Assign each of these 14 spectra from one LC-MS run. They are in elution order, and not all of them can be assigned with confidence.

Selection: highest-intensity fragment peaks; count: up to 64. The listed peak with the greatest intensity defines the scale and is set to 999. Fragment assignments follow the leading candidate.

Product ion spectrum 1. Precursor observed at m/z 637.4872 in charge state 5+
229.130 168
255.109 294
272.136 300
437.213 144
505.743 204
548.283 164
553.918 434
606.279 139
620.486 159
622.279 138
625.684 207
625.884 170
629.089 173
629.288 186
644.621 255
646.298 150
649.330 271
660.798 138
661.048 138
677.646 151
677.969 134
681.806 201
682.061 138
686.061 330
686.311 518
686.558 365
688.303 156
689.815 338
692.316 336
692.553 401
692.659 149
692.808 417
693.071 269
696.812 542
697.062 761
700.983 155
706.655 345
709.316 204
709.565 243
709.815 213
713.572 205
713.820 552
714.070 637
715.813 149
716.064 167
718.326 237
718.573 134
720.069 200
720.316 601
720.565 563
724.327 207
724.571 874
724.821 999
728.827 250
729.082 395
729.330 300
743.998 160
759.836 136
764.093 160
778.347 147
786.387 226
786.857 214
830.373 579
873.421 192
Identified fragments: [(548.283, "y5"), (649.330, "y6 +T"), (786.387, "y7 +H"), (873.421, "y8 +S"), (437.213, "y8++"), (505.743, "y9++ +H"), (646.298, "y12++ +GSH"), (689.815, "y13++ +S"), (786.857, "y15++ +GH"), (830.373, "y16++ +S"), (553.918, "y16+++"), (625.884, "y29^5"), (272.136, "b6++"), (778.347, "y15-NH3++")]
ID: GGRQGSHQEQ[Deamidated]SVDRSGHSGSHHSHTTSQGR as its M+1 isotope
Probability: 0.25
Other contenders: GGRQ[Deamidated]GSHQEQSVDRSGHSGSHHSHTTSQGR as its M+1 isotope - 0.20; GGRQGSHQ[Deamidated]EQSVDRSGHSGSHHSHTTSQGR as its M+1 isotope - 0.20; GGRQGSHQEQSVDRSGHSGSHHSHTTSQGR as its M+2 isotope - 0.20
The extra dalton could be deamidation or an isotope peak.
Protein match: Filaggrin (FLG, P20930); Location: 2147-2176; Species: Homo sapiens

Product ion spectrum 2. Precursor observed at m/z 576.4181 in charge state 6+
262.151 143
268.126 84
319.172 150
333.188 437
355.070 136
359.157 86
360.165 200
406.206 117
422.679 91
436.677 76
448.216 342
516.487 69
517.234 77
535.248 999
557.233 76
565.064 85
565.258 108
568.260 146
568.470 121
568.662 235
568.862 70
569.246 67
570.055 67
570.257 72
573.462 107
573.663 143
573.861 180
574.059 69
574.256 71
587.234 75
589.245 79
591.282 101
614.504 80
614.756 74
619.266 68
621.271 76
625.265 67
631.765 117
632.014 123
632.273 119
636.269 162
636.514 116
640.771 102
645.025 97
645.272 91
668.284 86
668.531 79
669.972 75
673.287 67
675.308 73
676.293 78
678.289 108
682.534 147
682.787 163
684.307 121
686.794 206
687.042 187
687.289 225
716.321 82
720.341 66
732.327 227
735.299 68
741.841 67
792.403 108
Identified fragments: [(262.151, "y2 +SR"), (333.188, "y3 +A"), (448.216, "y4 +D"), (535.248, "y5 +S"), (268.126, "y5++"), (682.787, "b12++"), (517.234, "y5-H2O"), (436.677, "b7-NH3++"), (587.234, "b10-NH3++")]
ID: QGYHHEHSVDSSGHSGSHHSHTTSQGRSDASR as its M+1 isotope
Probability: 0.25
Other contenders: QGYHHEHSVDSSGHSGSHHSHTTSQ[Deamidated]GRSDASR - 0.20; Q[Deamidated]GYHHEHSVDSSGHSGSHHSHTTSQGRSDASR - 0.15
The extra dalton could be deamidation or an isotope peak.

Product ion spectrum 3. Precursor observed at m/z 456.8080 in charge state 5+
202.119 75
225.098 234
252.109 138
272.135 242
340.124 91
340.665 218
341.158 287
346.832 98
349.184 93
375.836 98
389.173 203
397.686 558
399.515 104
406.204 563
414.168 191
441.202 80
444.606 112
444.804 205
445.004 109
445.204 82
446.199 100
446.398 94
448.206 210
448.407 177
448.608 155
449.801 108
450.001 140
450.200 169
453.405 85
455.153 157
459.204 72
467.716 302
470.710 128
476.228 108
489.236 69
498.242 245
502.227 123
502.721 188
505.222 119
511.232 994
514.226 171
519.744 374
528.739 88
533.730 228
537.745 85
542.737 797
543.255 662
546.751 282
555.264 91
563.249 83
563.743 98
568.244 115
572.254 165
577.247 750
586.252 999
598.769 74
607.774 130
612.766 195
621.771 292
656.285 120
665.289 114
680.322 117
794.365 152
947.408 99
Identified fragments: [(349.184, "y3 +SSR"), (406.204, "y4 +G"), (272.135, "y5++ +H"), (680.322, "y6 +H"), (340.665, "y6++"), (794.365, "y7 +N"), (397.686, "y7++"), (476.228, "y8++ +R[Deamidated]"), (519.744, "y9++ +S"), (346.832, "y9+++"), (555.264, "y10++ +A"), (225.098, "b2 +HS"), (340.124, "b3 +D"), (455.153, "b4 +D"), (414.168, "b7++ +SER"), (470.710, "b8++ +L"), (514.226, "b9++ +S"), (542.737, "b10++ +G"), (586.252, "b11++ +S"), (621.771, "b12++ +A"), (665.289, "b13++ +S"), (467.716, "y8-NH3++"), (511.232, "y9-NH3++"), (546.751, "y10-NH3++"), (505.222, "b9-H2O++"), (533.730, "b10-H2O++"), (577.247, "b11-H2O++"), (612.766, "b12-H2O++"), (656.285, "b13-H2O++"), (453.405, "p-NH3^5"), (252.109, "NH internal")]
ID: HSDDSERLSGSASR[Deamidated]NHHGSSR
Probability: 0.90
Monoisotopic mass: 2279.0024 Da; Error: +0.6 ppm; Intensity explained: 65%; Protein match: Filaggrin (FLG, P20930); Location: 1279-1299; Species: Homo sapiens; Stretches of unproven order: H1-S2, S5-R7, S19-R21

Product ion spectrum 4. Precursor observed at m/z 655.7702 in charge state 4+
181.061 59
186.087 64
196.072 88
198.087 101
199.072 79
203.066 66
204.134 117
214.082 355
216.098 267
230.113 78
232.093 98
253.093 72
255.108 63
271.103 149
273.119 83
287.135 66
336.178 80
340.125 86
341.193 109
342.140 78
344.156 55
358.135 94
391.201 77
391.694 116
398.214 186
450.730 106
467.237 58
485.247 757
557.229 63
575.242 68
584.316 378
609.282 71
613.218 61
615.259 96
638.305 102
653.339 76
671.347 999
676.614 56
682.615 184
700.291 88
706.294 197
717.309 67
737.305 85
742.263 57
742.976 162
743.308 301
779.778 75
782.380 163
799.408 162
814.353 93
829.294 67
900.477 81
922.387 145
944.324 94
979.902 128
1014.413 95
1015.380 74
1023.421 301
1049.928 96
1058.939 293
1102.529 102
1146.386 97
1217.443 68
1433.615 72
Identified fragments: [(204.134, "y2 +GK"), (341.193, "y3 +H"), (398.214, "y4 +G"), (485.247, "y5 +S"), (584.316, "y6 +V"), (671.347, "y7 +S"), (336.178, "y7++"), (799.408, "y8 +Q"), (450.730, "y9++ +T"), (1433.615, "y14"), (717.309, "y14++"), (814.353, "y16++ +GH"), (922.387, "y18++ +SE"), (615.259, "y18+++"), (979.902, "y19++ +D"), (1023.421, "y20++ +S"), (682.615, "y20+++"), (1058.939, "y21++ +A"), (706.294, "y21+++"), (232.093, "b3 +GSS"), (575.242, "b7"), (467.237, "y5-H2O"), (653.339, "y7-H2O"), (782.380, "y8-NH3"), (391.201, "y8-H2O++"), (391.694, "y8-NH3++"), (1014.413, "y20-H2O++"), (1049.928, "y21-H2O++"), (214.082, "b3-H2O"), (271.103, "b4-H2O"), (358.135, "b5-H2O"), (557.229, "b7-H2O"), (198.087, "SQ-H2O internal"), (203.066, "SD internal"), (216.098, "SQ internal"), (230.113, "TQ internal"), (255.108, "GSQ-H2O internal"), (273.119, "GSQ internal"), (287.135, "SQA internal"), (344.156, "GSQA internal")]
ID: GSSGSQASDSEGHSEN[Deamidated]SDTQSVSGHGK
Probability: 0.95
Monoisotopic mass: 2619.0553 Da; Error: -1.4 ppm; Intensity explained: 76%; Protein match: Filaggrin (FLG, P20930); Location: 416-442; Species: Homo sapiens; Stretches of unproven order: G1-S3, G4-Q6, S10-E11, G12-H13, S14-D18, G26-K27

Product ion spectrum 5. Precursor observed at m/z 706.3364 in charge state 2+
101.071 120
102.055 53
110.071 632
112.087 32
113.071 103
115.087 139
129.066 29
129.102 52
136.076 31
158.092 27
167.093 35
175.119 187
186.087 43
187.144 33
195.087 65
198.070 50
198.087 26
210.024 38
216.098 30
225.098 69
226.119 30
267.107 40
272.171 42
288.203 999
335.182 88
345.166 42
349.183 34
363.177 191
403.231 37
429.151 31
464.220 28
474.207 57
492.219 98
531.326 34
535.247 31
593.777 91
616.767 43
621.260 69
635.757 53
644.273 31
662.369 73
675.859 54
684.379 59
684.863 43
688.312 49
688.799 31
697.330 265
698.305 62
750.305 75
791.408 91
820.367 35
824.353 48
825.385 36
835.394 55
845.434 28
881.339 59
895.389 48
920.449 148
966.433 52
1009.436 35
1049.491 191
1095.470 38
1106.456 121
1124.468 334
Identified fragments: [(175.119, "y1 +R"), (288.203, "y2 +L"), (403.231, "y3 +D"), (531.326, "y4 +K"), (662.369, "y5 +M"), (791.408, "y6 +E"), (920.449, "y7 +E"), (1049.491, "y8 +E"), (593.777, "y9++ +H"), (226.119, "b2 +KN[Ammonia-loss]"), (363.177, "b3 +H"), (492.219, "b4 +E"), (621.260, "b5 +E"), (750.305, "b6 +E"), (881.339, "b7 +M"), (1009.436, "b8 +K"), (1124.468, "b9 +D"), (158.092, "y1-NH3"), (345.166, "b3-H2O"), (474.207, "b4-H2O"), (1106.456, "b9-H2O"), (335.182, "a3"), (697.330, "p-H2O++"), (267.107, "HE internal"), (102.055, "immonium E"), (110.071, "immonium H"), (112.087, "immonium R-NH3")]
ID: KN[Ammonia-loss]HEEEMKDLR
Probability: 0.75

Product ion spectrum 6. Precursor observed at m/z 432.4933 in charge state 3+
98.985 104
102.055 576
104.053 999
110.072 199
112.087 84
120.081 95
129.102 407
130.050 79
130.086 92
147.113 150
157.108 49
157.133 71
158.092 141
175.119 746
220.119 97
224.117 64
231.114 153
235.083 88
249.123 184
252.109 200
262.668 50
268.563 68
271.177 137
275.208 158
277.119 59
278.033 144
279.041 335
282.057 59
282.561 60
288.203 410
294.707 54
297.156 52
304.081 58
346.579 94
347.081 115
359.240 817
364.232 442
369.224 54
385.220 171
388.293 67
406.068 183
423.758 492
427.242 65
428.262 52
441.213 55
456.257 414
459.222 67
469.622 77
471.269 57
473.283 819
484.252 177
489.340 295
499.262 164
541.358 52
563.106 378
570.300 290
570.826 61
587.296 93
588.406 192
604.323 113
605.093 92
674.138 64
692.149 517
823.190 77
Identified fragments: [(175.119, "y1 +R"), (288.203, "y2 +L"), (359.240, "y3 +A"), (473.283, "y4 +N"), (604.323, "y5 +M"), (252.109, "b2 +NH"), (563.106, "b4 +EE[Cation:Fe]"), (282.057, "b4++"), (692.149, "b5 +E"), (346.579, "b5++"), (823.190, "b6 +M"), (157.108, "y1-H2O"), (158.092, "y1-NH3"), (271.177, "y2-NH3"), (456.257, "y4-NH3"), (587.296, "y5-NH3"), (235.083, "b2-NH3"), (674.138, "b5-H2O"), (224.117, "a2"), (102.055, "immonium E"), (104.053, "immonium M"), (110.072, "immonium H"), (112.087, "immonium R-NH3")]
ID: NHEEEMNALR with an iron(III) ion in place of three protons (+52.911 Da) (unlocalised)
Probability: 0.90

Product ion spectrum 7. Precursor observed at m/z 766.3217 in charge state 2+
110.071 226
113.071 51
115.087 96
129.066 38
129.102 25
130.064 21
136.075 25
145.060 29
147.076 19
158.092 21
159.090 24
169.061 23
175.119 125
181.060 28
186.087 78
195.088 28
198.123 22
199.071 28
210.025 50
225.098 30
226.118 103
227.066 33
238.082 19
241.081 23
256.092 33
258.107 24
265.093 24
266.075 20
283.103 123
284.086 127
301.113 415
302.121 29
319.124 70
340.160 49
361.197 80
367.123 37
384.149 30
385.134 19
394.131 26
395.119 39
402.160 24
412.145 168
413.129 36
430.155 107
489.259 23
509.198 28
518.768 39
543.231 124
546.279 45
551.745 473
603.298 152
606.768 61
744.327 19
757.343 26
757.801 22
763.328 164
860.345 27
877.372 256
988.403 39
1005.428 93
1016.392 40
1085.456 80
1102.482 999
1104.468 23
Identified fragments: [(175.119, "y1 +R"), (361.197, "y2 +W"), (489.259, "y3 +Q"), (546.279, "y4 +G"), (603.298, "y5 +G"), (763.328, "y6 +C[Carbamidomethyl]"), (877.372, "y7 +N"), (1005.428, "y8 +Q"), (1102.482, "y9 +P"), (551.745, "y9++"), (430.155, "b4"), (158.092, "y1-NH3"), (860.345, "y7-NH3"), (988.403, "y8-NH3"), (1085.456, "y9-NH3"), (543.231, "y9-NH3++"), (227.066, "b2-H2O"), (284.086, "b3-H2O"), (412.145, "b4-H2O"), (413.129, "b4-NH3"), (509.198, "b5-H2O"), (402.160, "a4"), (757.801, "p-NH3++"), (186.087, "GQ internal"), (198.123, "QP-CO internal"), (226.118, "QP internal"), (301.113, "N[Deamidated]GQ internal"), (340.160, "PQN internal"), (159.090, "immonium W")]
ID: EN[Deamidated]GQPQNC[Carbamidomethyl]GGQWR
Probability: 0.55
Other contenders: ENGQ[Deamidated]PQNC[Carbamidomethyl]GGQWR - 0.40
Localization is not certain.
Protein match: Filaggrin-2 (FLG2, Q5D862); Location: 359-371; Species: Homo sapiens

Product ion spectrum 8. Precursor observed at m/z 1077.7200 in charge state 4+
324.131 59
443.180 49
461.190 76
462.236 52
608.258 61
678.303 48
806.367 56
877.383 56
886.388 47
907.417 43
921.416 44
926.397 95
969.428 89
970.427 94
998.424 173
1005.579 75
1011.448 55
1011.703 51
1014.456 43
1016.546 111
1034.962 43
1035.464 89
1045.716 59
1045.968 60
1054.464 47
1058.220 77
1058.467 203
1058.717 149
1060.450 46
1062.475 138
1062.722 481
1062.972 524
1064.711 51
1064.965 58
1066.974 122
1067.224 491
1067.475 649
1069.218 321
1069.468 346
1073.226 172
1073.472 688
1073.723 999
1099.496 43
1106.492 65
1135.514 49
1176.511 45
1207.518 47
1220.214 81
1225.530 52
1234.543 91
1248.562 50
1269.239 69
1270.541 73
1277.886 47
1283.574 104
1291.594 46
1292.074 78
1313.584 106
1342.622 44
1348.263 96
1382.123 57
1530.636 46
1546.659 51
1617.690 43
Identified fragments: [(462.236, "y4"), (678.303, "y6 +SE"), (806.367, "y7 +Q"), (969.428, "y8 +Y"), (1106.492, "y9 +H"), (1530.636, "y13"), (1617.690, "y14 +S"), (926.397, "y16++ +PH"), (998.424, "y18++ +GS"), (921.416, "y25+++"), (324.131, "b3 +EHG"), (461.190, "b4 +H"), (608.258, "b5 +F"), (1225.530, "b11"), (1546.659, "b14 +SAY"), (1034.962, "b19++"), (443.180, "b4-H2O"), (877.383, "b8-H2O"), (1207.518, "b11-H2O"), (1069.468, "b20-H2O++"), (1176.511, "b22-H2O++"), (1073.226, "p-H2O++++"), (1073.472, "p-NH3++++"), (970.427, "y8 M+1"), (1035.464, "b19++ M+1"), (1073.723, "p-NH3++++ M+1")]
ID: EHGHFSSLSQDSAYHSGIQSR[Deamidated]GSPHSSSSYHYQSEGTER
Probability: 0.30
Other contenders: EHGHFSSLSQDSAYHSGIQSRGSPHSSSSYHYQSEGTER as its M+1 isotope - 0.05
The extra dalton could be deamidation or an isotope peak.

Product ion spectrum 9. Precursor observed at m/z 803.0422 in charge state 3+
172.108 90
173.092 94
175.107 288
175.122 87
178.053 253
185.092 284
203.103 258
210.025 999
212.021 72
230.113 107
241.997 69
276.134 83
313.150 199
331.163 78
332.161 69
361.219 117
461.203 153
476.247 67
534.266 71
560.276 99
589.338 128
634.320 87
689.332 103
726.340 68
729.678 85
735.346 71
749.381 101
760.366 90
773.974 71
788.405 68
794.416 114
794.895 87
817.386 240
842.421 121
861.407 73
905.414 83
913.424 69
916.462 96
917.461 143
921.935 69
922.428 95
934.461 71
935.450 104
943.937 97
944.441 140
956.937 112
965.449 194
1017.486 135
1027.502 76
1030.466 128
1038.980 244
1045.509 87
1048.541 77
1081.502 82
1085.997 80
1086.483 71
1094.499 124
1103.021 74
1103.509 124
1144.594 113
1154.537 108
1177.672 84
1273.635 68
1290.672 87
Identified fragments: [(361.219, "y3 +GR[Deamidated]K"), (476.247, "y4 +D"), (749.381, "y7 +TTA"), (1154.537, "y10 +FEE"), (921.935, "y16++"), (965.449, "y17++ +S"), (1038.980, "y18++ +F"), (1103.021, "y19++ +Q"), (203.103, "b2 +TT"), (331.163, "b3 +Q"), (230.113, "y4-NH3++"), (861.407, "y8-NH3"), (726.340, "y13-NH3++"), (913.424, "y16-NH3++"), (956.937, "y17-NH3++"), (1030.466, "y18-NH3++"), (1094.499, "y19-NH3++"), (185.092, "b2-H2O"), (313.150, "b3-H2O"), (461.203, "b4-NH3"), (175.107, "a2")]
ID: TTQFSC[Carbamidomethyl]TLGEKFEETTADGR[Deamidated]K
Probability: 0.35

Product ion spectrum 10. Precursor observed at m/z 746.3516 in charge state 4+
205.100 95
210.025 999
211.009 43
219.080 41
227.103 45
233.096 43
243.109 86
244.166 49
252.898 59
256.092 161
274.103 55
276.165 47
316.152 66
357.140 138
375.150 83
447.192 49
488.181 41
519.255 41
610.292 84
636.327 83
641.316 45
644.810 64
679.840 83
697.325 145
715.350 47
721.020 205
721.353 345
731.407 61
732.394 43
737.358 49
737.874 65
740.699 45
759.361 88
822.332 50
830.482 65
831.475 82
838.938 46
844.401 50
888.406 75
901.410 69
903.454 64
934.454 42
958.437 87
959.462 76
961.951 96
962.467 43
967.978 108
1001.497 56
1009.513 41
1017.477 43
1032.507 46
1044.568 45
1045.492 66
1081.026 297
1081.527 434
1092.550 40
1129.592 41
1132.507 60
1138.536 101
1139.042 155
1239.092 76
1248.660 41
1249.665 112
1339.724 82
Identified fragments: [(888.406, "y7"), (1001.497, "y8 +I"), (1129.592, "y9 +K"), (1339.724, "y11 +PI"), (838.938, "y14++ +AEH"), (903.454, "y15++ +E"), (967.978, "y16++ +E"), (1032.507, "y17++ +E"), (1081.026, "y18++ +P"), (721.020, "y18+++"), (1138.536, "y19++ +D"), (759.361, "y19+++"), (274.103, "b3 +DSA"), (375.150, "b4 +T"), (959.462, "y16-NH3++"), (256.092, "b3-H2O"), (357.140, "b4-H2O"), (488.181, "b5-H2O"), (316.152, "SLD internal"), (447.192, "MSLD internal"), (721.353, "y18+++ M+1"), (1081.527, "y18++ M+1"), (1139.042, "y19++ M+1")]
ID: DSATMSLDPEEEAEHPIKISYAQYEK as its M+1 isotope
Probability: 0.90
Monoisotopic mass: 2980.3648 Da; Intensity explained: 45%; Protein match: Protein-glutamine gamma-glutamyltransferase E (TGM3, Q08188); Location: 537-562; Species: Homo sapiens; Stretches of unproven order: D1-A3, M5-L7, A13-H15, P16-I17, S20-K26

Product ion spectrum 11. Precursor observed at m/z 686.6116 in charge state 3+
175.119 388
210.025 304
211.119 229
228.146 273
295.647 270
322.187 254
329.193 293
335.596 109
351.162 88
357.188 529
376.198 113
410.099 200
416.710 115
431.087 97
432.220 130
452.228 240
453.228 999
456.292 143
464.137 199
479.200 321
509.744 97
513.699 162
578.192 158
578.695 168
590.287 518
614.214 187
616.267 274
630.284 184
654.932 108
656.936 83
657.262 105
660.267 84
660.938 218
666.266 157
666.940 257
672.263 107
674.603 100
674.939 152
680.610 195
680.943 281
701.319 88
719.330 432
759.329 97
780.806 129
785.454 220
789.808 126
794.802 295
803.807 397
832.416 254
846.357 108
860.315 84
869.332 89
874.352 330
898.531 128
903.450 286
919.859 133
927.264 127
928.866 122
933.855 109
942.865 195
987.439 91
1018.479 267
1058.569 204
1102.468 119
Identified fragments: [(175.119, "y1 +R"), (322.187, "y2 +F"), (453.228, "y3 +M"), (590.287, "y4 +H"), (295.647, "y4++"), (719.330, "y5 +E"), (832.416, "y6 +L"), (416.710, "y6++"), (903.450, "y7 +A"), (452.228, "y7++"), (1018.479, "y8 +D"), (509.744, "y8++"), (228.146, "b2 +AR"), (357.188, "b3 +E"), (630.284, "b6 +GSE"), (759.329, "b7 +E"), (927.264, "b8 +D[Cation:Fe]"), (464.137, "b8++"), (578.192, "b10++ +LD"), (701.319, "y5-H2O"), (351.162, "y5-H2O++"), (211.119, "b2-NH3"), (860.315, "b15-NH3++"), (329.193, "a3"), (680.610, "p-H2O+++"), (578.695, "b10++ M+1"), (680.943, "p-H2O+++ M+1")]
ID: AREGSEEDLDALEHMFR, carrying an iron(III) ion in place of three protons (+52.911 Da) at an undetermined site
Probability: 0.90
Protein match: Caspase-14 (CASP14, P31944); Location: 28-44; Species: Homo sapiens

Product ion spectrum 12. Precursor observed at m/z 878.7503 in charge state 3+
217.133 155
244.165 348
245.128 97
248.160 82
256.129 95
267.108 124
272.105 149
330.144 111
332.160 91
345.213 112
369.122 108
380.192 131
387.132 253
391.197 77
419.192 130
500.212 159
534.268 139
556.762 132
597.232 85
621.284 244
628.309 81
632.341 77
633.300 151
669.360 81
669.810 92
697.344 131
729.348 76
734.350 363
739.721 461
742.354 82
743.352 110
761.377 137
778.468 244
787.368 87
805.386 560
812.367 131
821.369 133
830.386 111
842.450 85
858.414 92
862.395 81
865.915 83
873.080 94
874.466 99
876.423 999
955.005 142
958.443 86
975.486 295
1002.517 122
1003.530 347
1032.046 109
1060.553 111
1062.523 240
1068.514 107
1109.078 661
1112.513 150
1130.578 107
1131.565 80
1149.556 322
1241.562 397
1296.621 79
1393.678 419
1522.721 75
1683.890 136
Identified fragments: [(244.165, "y2 +PK"), (345.213, "y3 +T"), (633.300, "y5 +C[Carbamidomethyl]Q"), (734.350, "y6 +T"), (805.386, "y7 +A"), (876.423, "y8 +A"), (975.486, "y9 +V"), (1062.523, "y10 +S"), (1149.556, "y11 +S"), (1296.621, "y12 +F"), (1393.678, "y13 +P"), (697.344, "y13++"), (1522.721, "y14 +E"), (272.105, "b2 +C[Pyro-carbamidomethyl]K"), (387.132, "b3 +D"), (500.212, "b4 +L"), (1112.513, "b9"), (556.762, "b9++"), (1241.562, "b10 +E"), (621.284, "b10++"), (669.810, "b11++ +P"), (787.368, "y7-H2O"), (858.414, "y8-H2O"), (369.122, "b3-H2O"), (597.232, "b5-NH3"), (821.369, "b14-H2O++"), (873.080, "p-NH3+++"), (217.133, "PF-CO internal"), (245.128, "PF internal"), (267.108, "HE internal"), (332.160, "PFS internal"), (380.192, "LHE internal"), (419.192, "PFSS internal")]
ID: C[Pyro-carbamidomethyl]KDLNTFLHEPFSSVAATC[Carbamidomethyl]QTPK
Probability: 0.75

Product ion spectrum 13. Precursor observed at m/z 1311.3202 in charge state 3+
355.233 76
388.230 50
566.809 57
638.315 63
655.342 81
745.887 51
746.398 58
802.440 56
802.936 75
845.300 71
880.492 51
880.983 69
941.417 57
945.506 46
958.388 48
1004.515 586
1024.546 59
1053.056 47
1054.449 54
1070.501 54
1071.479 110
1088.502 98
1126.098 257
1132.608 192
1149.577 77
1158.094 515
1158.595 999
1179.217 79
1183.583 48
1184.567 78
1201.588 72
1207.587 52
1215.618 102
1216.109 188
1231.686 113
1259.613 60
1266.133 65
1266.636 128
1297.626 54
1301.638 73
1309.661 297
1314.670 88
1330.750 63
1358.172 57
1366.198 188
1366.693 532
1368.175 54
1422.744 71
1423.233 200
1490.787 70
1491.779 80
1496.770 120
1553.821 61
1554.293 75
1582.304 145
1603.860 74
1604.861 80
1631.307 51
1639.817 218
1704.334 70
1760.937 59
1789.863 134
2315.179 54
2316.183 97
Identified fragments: [(388.230, "y3 +VNR"), (1004.515, "y8"), (1132.608, "y9 +K"), (566.809, "y9++"), (1231.686, "y10 +V"), (1330.750, "y11 +V"), (1490.787, "y12 +C[Carbamidomethyl]"), (745.887, "y12++"), (1603.860, "y13 +L"), (802.440, "y13++"), (880.492, "y15++ +GV"), (2315.179, "y20"), (1158.094, "y20++"), (1215.618, "y21++ +D"), (1266.133, "y22++ +T"), (1309.661, "y23++ +S"), (1366.198, "y24++ +I"), (1422.744, "y25++ +I"), (1582.304, "y28++ +GN[Deamidated]F"), (355.233, "b3 +ILQ"), (655.342, "b6 +GNE"), (941.417, "b9 +NGN[Deamidated]"), (1088.502, "b10 +F"), (1201.588, "b11 +I"), (1314.670, "b12 +I"), (1149.577, "y20-NH3++"), (638.315, "b6-NH3"), (1070.501, "b10-H2O"), (1071.479, "b10-NH3"), (1183.583, "b11-H2O"), (1184.567, "b11-NH3"), (1297.626, "b12-NH3"), (802.936, "y13++ M+1"), (1158.595, "y20++ M+1"), (1216.109, "y21++ M+1"), (1266.636, "y22++ M+1"), (1366.693, "y24++ M+1"), (1423.233, "y25++ M+1"), (1491.779, "y12 M+1"), (1604.861, "y13 M+1"), (2316.183, "y20 M+1")]
ID: ILQGNENGN[Deamidated]FIISTDPNTNEGVLC[Carbamidomethyl]VVKPLNYEVNR
Probability: 0.45
Other contenders: ILQGNEN[Deamidated]GNFIISTDPNTNEGVLC[Carbamidomethyl]VVKPLNYEVNR - 0.30
Localization is not certain.

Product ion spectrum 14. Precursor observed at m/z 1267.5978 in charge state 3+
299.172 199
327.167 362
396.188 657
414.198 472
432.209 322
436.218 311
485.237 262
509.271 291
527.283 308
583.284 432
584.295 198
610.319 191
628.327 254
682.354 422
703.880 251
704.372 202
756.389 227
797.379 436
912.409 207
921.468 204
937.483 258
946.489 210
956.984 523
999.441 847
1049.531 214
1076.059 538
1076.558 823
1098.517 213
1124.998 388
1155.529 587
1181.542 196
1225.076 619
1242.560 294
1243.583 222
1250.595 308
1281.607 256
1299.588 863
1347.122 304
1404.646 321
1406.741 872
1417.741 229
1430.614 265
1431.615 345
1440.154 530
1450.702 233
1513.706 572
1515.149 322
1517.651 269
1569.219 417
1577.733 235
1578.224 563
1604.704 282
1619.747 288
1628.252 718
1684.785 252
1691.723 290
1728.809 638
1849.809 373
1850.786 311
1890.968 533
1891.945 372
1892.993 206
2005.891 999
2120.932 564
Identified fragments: [(436.218, "y4"), (583.284, "y5 +F"), (682.354, "y6 +V"), (797.379, "y7 +D"), (912.409, "y8 +D"), (999.441, "y9 +S"), (1098.517, "y10 +V"), (1155.529, "y11 +G"), (1242.560, "y12 +S"), (1299.588, "y13 +G"), (1430.614, "y14 +M"), (1517.651, "y15 +S"), (1604.704, "y16 +S"), (1691.723, "y17 +S"), (1849.809, "y19 +GT"), (2005.891, "y21 +GV"), (2120.932, "y22 +N[Deamidated]"), (1124.998, "y23++ +K"), (1181.542, "y24++ +L"), (1225.076, "y25++ +S"), (1281.607, "y26++ +I"), (1347.122, "y27++ +M"), (1404.646, "y28++ +D"), (1440.154, "y29++ +A"), (1513.706, "y30++ +F"), (1577.733, "y31++ +Q"), (1628.252, "y32++ +T"), (1684.785, "y33++ +L"), (432.209, "b5"), (921.468, "b9"), (1431.615, "y29-NH3++"), (1569.219, "y31-NH3++"), (1619.747, "y32-NH3++"), (327.167, "b4-H2O"), (414.198, "b5-H2O"), (527.283, "b6-H2O"), (628.327, "b7-H2O"), (756.389, "b8-H2O"), (1578.224, "y31++ M+1")]
ID: SGSLSLTQFADMISLKN[Deamidated]GVGTSSSMGSGVSDDVFSSSR as its M+1 isotope
Probability: 0.90
Monoisotopic mass: 3798.7564 Da; Intensity explained: 64%; Protein match: Desmoplakin (DSP, P15924); Location: 2549-2586; Species: Homo sapiens; Stretches of unproven order: S1-S5, G18-V19, G20-T21, S35-R38

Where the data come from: The biological source of the sample is Homo sapiens. Proteins precipitated with ammonium acetate in methanol, reduced with DTT, alkylated with iodoacetamide, trypsin digested; C18 nanoLC (160 min gradient), Orbitrap with HCD fragmentation, data-dependent MS/MS. Sample conditions: material: reconstructed human epidermis. Enzymatic digestion was performed using trypsin. The experiment used Q Exactive HF as its mass spectrometer.